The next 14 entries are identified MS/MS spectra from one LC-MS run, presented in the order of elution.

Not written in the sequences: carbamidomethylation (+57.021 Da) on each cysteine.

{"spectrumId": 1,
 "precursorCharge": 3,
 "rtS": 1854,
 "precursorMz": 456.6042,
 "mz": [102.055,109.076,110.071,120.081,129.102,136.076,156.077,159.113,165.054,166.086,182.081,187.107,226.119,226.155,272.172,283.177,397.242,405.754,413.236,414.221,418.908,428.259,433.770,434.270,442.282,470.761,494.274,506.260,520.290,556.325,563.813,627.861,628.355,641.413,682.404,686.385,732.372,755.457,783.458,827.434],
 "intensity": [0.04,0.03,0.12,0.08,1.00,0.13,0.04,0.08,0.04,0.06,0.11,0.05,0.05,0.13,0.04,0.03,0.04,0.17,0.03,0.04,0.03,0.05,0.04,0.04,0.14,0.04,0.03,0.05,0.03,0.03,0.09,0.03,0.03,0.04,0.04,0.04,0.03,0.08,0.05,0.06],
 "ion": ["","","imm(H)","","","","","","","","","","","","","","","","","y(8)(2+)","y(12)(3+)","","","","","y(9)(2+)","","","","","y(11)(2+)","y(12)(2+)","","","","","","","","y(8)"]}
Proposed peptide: IKSVIGHLQTKGS, very likely, 90%
Calculated mass: 1366.7932 Da; Precursor mass error: -1.8 ppm; From protein: Isocitrate dehydrogenase [NAD] subunit beta, mitochondrial (IDH3B, O43837); Position in protein: 373-385; Neutral mass: 1366.791 Da; Residues whose order the peaks leave open: S3-V4, G6-S13

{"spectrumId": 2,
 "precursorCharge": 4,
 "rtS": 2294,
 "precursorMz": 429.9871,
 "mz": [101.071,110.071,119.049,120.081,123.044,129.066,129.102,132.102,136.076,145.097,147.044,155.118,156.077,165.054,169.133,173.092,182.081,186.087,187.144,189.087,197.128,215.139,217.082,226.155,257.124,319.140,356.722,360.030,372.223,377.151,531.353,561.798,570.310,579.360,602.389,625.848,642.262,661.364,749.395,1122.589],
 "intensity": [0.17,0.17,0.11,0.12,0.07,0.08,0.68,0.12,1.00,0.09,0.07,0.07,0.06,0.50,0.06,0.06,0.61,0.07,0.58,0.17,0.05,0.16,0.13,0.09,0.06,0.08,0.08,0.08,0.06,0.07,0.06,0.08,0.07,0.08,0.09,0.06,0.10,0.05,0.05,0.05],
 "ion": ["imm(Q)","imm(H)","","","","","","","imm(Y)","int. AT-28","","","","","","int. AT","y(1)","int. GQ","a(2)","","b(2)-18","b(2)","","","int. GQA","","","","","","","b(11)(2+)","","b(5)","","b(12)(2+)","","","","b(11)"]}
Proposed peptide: TLKVHGQATGEKLTAY, very likely, 90%
Calculated mass: 1715.9206 Da; Precursor mass error: -0.8 ppm; From protein: Leucine--tRNA ligase, mitochondrial (LARS2, Q15031); Position in protein: 284-299; Neutral mass: 1715.919 Da; Residues whose order the peaks leave open: T1-L2, K3-H5, G6-E11, L13-A15

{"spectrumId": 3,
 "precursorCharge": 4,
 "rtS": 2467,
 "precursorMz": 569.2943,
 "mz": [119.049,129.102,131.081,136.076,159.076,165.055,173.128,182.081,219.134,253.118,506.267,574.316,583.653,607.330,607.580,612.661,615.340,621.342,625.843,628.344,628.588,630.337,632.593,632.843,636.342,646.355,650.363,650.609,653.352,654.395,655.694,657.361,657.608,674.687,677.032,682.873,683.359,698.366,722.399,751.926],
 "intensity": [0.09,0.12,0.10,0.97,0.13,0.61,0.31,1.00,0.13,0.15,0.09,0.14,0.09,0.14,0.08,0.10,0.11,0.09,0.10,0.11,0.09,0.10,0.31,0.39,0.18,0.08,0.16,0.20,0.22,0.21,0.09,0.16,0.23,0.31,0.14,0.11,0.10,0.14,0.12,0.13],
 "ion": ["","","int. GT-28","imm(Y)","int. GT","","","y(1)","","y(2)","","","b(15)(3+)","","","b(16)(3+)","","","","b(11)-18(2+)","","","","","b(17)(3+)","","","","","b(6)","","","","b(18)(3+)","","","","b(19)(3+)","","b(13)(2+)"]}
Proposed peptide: ARVIVDKYRDGTKM(ox)VSADAY, very likely, 90%
Calculated mass: 2273.1474 Da; Precursor mass error: +0.3 ppm; From protein: 2',3'-cyclic-nucleotide 3'-phosphodiesterase (CNP, P09543); Position in protein: 67-86; Neutral mass: 2273.148 Da; Residues whose order the peaks leave open: A1-D6, K7-K13, M14-V15

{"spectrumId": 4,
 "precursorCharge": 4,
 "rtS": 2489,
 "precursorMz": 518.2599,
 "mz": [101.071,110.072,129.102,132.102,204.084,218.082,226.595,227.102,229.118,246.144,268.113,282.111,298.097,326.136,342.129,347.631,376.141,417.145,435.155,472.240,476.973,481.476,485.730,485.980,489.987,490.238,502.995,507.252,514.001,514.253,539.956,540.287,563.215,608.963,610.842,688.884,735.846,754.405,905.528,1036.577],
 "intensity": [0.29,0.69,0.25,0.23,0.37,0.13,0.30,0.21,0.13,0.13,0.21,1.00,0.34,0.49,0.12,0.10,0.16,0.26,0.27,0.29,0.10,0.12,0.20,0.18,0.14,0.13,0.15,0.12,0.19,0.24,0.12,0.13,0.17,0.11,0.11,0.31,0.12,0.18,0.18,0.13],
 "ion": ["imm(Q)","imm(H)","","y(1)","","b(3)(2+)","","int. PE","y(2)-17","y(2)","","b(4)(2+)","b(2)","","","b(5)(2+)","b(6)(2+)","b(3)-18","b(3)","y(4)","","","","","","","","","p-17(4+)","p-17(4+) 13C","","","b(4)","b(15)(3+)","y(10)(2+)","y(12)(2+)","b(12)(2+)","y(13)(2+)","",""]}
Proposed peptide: HCHQMGVVHRDLKPENL, near certain, 99%
Calculated mass: 2069.0047 Da; Precursor mass error: +2.8 ppm; Neutral mass: 2069.010 Da; Residues whose order the peaks leave open: H1-C2, V8-L12, P14-E15

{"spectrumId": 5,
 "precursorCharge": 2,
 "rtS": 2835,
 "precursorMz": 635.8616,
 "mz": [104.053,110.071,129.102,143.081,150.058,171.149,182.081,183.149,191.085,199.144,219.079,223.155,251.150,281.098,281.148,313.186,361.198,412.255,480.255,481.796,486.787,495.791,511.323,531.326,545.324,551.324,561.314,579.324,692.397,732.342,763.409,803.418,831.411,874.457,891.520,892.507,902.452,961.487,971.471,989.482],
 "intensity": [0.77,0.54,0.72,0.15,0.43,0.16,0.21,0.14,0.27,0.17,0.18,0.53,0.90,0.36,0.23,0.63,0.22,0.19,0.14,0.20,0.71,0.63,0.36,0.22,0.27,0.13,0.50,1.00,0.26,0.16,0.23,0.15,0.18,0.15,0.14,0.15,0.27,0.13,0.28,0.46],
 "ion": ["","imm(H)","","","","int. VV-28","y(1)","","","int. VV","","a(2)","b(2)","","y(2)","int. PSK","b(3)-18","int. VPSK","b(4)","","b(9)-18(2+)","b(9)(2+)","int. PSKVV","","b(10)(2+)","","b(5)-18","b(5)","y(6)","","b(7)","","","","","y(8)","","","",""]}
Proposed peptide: HLQTVPSKVVY, near certain, 99%
Calculated mass: 1269.7081 Da; Precursor mass error: +0.4 ppm; From protein: Small ribosomal subunit protein uS3m (MRPS24, Q96EL2); Position in protein: 154-164; Neutral mass: 1269.709 Da; Residues whose order the peaks leave open: H1-L2, P6-S7, K8-V9

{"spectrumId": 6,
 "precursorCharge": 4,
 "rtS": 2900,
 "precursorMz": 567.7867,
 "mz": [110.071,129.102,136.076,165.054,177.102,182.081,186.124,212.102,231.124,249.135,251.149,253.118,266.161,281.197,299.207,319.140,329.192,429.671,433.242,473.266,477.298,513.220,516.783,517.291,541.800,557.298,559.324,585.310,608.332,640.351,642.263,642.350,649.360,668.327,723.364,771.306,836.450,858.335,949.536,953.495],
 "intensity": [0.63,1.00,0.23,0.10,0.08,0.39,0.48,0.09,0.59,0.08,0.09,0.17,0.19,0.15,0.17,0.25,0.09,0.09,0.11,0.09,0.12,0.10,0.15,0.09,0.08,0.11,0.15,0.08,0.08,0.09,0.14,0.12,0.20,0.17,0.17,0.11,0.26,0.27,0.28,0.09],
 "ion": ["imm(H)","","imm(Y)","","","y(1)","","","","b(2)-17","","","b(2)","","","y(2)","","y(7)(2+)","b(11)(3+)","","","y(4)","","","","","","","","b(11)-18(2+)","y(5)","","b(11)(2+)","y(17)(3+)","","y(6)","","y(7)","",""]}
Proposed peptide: KHPNIVRLHDSISEEGHHY, very likely, 90%
Calculated mass: 2267.1196 Da; Precursor mass error: -0.8 ppm; From protein: Calcium/calmodulin-dependent protein kinase type II subunit alpha (CAMK2A, Q9UQM7); Position in protein: 68-86; Neutral mass: 2267.118 Da; Residues whose order the peaks leave open: K1-H2, P3-S11, G16-H17
Further peaks fit a co-eluting peptide: GKLLDKVQAY/2 at m/z 567.83, with b(2) 186.124 | y(2) 253.118 | b(3) 299.207 | y(6) 723.364 | y(7) 836.450 | y(8) 949.536

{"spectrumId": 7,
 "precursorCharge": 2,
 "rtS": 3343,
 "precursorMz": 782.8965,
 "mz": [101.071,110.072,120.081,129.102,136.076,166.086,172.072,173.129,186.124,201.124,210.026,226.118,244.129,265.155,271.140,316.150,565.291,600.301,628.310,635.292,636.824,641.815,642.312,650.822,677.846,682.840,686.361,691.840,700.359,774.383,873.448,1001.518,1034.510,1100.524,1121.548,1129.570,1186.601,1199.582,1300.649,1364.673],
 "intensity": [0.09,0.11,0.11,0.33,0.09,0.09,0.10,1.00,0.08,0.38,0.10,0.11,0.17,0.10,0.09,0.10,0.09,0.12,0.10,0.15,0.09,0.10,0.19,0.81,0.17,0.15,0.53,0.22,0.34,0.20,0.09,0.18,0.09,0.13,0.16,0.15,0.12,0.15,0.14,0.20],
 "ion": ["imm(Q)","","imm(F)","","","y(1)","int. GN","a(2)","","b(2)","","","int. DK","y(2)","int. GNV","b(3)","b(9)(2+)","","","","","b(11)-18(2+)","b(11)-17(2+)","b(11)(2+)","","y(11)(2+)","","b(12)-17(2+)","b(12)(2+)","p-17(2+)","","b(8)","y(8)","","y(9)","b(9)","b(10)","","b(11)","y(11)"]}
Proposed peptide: TVDKSRWQQGNVF, near certain, 99%
Calculated mass: 1563.7794 Da; Precursor mass error: -0.6 ppm; Neutral mass: 1563.778 Da; Residues whose order the peaks leave open: T1-V2, R6-Q8

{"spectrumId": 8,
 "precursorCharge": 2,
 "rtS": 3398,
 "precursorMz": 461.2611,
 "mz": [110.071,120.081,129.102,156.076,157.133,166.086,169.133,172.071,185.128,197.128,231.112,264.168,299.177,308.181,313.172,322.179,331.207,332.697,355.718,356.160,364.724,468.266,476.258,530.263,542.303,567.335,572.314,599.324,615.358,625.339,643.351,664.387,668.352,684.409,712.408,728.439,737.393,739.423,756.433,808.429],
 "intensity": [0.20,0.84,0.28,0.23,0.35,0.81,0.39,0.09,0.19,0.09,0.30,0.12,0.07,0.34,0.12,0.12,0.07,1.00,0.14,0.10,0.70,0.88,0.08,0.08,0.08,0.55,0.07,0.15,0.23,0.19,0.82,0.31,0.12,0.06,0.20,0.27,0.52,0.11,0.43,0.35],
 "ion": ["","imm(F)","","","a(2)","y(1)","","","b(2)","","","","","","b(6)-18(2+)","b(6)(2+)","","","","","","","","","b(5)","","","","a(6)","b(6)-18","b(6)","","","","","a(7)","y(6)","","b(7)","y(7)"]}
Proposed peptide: LASRNTLF, near certain, 99%
Calculated mass: 920.5080 Da; Precursor mass error: -0.3 ppm; Neutral mass: 920.508 Da; Residues whose order the peaks leave open: S3-N5

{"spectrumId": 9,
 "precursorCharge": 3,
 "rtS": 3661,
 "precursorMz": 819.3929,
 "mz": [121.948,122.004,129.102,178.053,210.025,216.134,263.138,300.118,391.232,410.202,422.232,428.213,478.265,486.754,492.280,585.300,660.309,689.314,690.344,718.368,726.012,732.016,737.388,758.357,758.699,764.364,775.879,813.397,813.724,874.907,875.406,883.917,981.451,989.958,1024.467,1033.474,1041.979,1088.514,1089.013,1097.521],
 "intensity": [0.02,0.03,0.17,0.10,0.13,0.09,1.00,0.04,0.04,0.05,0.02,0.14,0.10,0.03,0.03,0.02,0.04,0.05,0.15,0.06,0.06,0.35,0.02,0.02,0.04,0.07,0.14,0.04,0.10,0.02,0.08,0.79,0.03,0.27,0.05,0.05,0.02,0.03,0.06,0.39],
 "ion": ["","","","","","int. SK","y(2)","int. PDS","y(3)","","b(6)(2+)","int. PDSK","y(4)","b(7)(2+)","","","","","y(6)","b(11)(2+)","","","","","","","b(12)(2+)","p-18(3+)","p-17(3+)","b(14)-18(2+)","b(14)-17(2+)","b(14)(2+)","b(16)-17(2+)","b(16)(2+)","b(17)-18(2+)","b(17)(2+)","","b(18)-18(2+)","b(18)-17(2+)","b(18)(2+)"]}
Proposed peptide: RRCKLEEMGFKDTDPDSKPF, very likely, 90%
Calculated mass: 2455.1624 Da; Precursor mass error: -2.3 ppm; Neutral mass: 2455.157 Da; Residues whose order the peaks leave open: R1-E6, M8-K11, T13-D14, P15-D16, P19-F20

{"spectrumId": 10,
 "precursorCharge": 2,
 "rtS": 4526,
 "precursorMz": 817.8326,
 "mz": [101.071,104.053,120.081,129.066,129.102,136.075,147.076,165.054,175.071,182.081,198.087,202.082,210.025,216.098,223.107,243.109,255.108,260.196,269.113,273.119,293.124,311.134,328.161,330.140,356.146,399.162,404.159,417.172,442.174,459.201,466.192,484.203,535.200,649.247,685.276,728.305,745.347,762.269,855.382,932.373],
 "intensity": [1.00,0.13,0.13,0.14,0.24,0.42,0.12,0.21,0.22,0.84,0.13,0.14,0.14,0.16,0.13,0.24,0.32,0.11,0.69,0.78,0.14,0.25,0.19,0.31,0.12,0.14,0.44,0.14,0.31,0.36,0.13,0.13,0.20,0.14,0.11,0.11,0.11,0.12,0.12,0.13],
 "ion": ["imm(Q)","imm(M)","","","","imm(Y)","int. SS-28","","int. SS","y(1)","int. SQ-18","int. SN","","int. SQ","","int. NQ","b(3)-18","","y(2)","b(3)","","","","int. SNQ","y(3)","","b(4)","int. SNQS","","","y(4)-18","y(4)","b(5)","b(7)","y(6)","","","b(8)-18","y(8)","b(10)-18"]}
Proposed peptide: GSQMMGGMGLSNQSSY, near certain, 99%
Calculated mass: 1633.6535 Da; Precursor mass error: -1.7 ppm; Neutral mass: 1633.651 Da; Residues whose order the peaks leave open: G1-Q3, G9-L10, S11-N12

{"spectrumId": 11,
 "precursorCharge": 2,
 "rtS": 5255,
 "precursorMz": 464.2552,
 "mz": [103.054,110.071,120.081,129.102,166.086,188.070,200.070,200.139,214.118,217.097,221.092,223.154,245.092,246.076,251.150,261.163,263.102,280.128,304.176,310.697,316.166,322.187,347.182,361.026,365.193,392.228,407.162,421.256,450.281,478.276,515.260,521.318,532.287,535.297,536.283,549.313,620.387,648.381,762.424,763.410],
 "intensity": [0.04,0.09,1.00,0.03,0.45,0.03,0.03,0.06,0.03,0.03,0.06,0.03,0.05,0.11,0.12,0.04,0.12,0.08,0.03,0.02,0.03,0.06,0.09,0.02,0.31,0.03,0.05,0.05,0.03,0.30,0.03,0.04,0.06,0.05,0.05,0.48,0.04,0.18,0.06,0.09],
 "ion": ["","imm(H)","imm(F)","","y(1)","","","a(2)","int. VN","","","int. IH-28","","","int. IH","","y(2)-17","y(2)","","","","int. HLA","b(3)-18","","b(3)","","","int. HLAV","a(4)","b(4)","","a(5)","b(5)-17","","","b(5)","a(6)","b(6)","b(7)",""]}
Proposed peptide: NIHLAVNF, very likely, 95%
Calculated mass: 926.4974 Da; Precursor mass error: -1.7 ppm; From protein: Large ribosomal subunit protein uL1 (RPL10A, P62906); Position in protein: 182-189; Neutral mass: 926.496 Da; Residues whose order the peaks leave open: N1-H3

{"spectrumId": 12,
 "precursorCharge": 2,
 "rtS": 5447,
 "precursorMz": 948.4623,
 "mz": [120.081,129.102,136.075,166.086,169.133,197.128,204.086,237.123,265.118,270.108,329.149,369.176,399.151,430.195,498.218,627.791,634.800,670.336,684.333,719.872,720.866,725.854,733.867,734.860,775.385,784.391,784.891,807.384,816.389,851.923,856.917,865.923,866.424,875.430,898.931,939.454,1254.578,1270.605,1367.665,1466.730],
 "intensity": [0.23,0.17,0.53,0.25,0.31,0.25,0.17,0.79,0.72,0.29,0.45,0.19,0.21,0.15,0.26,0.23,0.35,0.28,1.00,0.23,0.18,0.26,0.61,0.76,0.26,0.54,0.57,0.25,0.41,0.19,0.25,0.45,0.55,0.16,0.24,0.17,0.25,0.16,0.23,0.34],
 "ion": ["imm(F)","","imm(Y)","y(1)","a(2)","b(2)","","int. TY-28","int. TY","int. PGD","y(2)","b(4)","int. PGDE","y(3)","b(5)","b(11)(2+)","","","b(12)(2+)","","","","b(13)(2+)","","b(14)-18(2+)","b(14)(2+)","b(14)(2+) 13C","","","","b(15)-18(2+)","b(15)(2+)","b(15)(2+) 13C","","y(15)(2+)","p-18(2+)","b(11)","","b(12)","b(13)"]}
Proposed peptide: VPGDEPREKMDLVTYF, near certain, 99%
Calculated mass: 1894.9135 Da; Precursor mass error: -1.8 ppm; From protein: 2',3'-cyclic-nucleotide 3'-phosphodiesterase (CNP, P09543); Position in protein: 227-242; Neutral mass: 1894.910 Da; Residues whose order the peaks leave open: G3-D4, P6-D11

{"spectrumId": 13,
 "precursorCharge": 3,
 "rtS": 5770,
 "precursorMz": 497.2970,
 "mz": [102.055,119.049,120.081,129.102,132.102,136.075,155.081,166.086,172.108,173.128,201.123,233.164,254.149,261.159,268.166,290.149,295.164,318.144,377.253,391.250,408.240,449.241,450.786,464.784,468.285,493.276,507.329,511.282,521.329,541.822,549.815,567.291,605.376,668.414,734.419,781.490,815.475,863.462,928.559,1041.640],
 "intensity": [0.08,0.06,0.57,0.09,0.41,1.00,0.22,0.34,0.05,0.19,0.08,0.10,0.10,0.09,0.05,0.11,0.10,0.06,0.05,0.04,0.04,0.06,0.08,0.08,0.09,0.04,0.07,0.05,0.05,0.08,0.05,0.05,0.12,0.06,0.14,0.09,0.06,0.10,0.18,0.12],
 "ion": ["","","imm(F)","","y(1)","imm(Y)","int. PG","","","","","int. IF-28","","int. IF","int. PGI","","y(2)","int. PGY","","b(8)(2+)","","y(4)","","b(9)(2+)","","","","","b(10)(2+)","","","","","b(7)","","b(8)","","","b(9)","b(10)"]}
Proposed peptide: KGKSPGIIFIPGYL, very likely, 90%
Calculated mass: 1488.8704 Da; Precursor mass error: -0.8 ppm; From protein: Palmitoyl-protein thioesterase ABHD10, mitochondrial (ABHD10, Q9NUJ1); Position in protein: 72-85; Neutral mass: 1488.869 Da; Residues whose order the peaks leave open: K1-I7, P11-G12

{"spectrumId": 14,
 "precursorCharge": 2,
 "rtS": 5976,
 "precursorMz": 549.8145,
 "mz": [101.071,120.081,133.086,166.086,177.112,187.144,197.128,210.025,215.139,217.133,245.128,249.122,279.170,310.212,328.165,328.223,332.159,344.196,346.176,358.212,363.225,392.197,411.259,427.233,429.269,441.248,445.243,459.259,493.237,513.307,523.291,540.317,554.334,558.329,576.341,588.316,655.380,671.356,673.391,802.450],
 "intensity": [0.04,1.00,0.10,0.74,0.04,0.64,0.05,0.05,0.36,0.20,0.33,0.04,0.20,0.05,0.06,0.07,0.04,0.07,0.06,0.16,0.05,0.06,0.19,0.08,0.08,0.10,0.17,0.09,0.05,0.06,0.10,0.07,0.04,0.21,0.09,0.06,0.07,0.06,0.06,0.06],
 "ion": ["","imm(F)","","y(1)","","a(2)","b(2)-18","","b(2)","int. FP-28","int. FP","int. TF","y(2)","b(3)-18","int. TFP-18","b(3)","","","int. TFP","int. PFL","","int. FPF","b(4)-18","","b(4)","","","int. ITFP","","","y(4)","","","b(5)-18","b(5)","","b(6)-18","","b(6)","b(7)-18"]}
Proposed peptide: TIITFPFLF, near certain, 99%
Calculated mass: 1097.6161 Da; Precursor mass error: -1.5 ppm; Neutral mass: 1097.614 Da; Residues whose order the peaks leave open: T1-I2

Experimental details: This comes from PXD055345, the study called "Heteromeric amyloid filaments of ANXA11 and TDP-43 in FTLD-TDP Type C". Species of origin: Homo sapiens. Digestion was done with chymotrypsin. The mass spectrometer used was Q Exactive Plus, with HCD as the fragmentation method.